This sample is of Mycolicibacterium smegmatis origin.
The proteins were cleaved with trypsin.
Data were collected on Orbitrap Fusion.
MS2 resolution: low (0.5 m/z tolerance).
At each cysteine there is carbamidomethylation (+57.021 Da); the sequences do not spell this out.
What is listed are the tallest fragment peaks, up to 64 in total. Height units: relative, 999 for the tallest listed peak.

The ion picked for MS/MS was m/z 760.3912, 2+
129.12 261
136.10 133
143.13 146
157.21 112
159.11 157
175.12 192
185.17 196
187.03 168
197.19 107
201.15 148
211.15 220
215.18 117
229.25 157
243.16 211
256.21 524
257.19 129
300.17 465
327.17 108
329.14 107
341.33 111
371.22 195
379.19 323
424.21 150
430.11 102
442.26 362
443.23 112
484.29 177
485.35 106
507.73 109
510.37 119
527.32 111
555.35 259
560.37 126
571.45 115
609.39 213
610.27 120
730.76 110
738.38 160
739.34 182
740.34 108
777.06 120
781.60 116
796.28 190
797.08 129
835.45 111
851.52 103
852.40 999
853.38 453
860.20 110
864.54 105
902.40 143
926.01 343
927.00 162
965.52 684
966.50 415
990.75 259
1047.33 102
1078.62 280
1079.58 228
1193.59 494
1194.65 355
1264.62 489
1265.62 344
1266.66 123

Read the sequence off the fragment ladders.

With m/z 760.3912 and charge 2+, the precursor has a neutral mass of 1518.768 Da.

In the y series, reading runs from the C-terminus and begins at water plus a proton (19.018):
y1 175.12: +156.10 = R
y3 379.19: +204.07 = a gap that may be F + G, or G + M(+15.99) (this step gives no order)
y5 609.39: +230.20 = a gap that may be D + D, or E + T, or M + V (this step gives no order)
y6 738.38: +128.99 = E
y7 852.40: +114.02 = N
y8 965.52: +113.12 = L/I
y9 1078.62: +113.10 = L/I
y10 1193.59: +114.97 = D
y11 1264.62: +71.03 = A
Gap between the last y ion and the whole peptide (MH+): 255.16 = a gap that may be R + V (this step gives no order)

Stepping through the b ions from the N-terminus, beginning from a proton (1.007):
b2 143.13: +142.12 = a mass that would fit A + A
b3 256.21: +113.08 = L/I
b4 327.17: +70.96 = A
b5 442.26: +115.09 = D
b6 555.35: +113.09 = L/I

Combined: <gap 142.12>LADLLNE<gap 230.20><gap 204.07>R. These steps give only the mass of each gap. Any L could be I.

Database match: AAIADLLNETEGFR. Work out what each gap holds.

142.12 Da is AA, whose residues add up to 142.074.
230.20 Da is TE, whose residues add up to 230.090.
204.07 Da is GF, whose residues add up to 204.090.
Peptide mass: 1518.768 Da (calculated).

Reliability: 0.99
Identified fragments:
y1: 175.12
y3: 379.19
y5: 609.39
y6: 738.38
y7: 852.40
y8: 965.52
y9: 1078.62
y10: 1193.59
y11: 1264.62
b2: 143.13
b3: 256.21
b4: 327.17
b5: 442.26
b6: 555.35
y1-H2O: 157.21
b5-H2O: 424.21
a6: 527.32
b5 M+1: 443.23
y7 M+1: 853.38
y8 M+1: 966.50
y9 M+1: 1079.58
y10 M+1: 1194.65
y11 M+1: 1265.62